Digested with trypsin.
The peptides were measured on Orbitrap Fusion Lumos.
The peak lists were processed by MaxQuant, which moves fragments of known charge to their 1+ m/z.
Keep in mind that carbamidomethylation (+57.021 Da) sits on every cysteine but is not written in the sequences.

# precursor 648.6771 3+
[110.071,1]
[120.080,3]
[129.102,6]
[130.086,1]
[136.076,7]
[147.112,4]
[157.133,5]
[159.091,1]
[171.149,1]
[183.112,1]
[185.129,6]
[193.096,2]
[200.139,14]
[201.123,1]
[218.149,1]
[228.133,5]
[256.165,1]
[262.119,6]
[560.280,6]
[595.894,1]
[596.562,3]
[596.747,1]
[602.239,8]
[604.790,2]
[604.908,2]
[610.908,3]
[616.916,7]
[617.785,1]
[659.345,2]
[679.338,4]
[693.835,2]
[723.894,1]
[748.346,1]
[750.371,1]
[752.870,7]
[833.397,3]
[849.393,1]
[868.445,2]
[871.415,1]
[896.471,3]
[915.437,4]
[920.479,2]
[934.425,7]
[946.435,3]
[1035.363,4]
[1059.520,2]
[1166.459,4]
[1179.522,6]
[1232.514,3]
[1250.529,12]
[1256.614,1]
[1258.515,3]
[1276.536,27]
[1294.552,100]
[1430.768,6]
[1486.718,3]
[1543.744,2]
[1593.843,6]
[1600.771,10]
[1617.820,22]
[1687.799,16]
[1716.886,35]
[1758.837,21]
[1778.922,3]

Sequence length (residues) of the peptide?
16 residues.

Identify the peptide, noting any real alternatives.
  NIVIFTHNHCLTYIAK [0.99]

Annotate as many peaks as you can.
147.11 = y1 +K, 218.15 = y2 +A, 560.28 = y9 2+, 1256.61 = y10 +H, 679.34 = y11 2+ +T, 752.87 = y12 2+ +F, 1617.82 = y13 +I, 1716.89 = y14 +V, 228.13 = b2 +NI, 129.10 = y1-H2O, 130.09 = y1-NH3, 201.12 = y2-NH3, 1486.72 = y12-H2O, 200.14 = a2, 110.07 = Imm-H, 120.08 = Imm-F, 136.08 = Imm-Y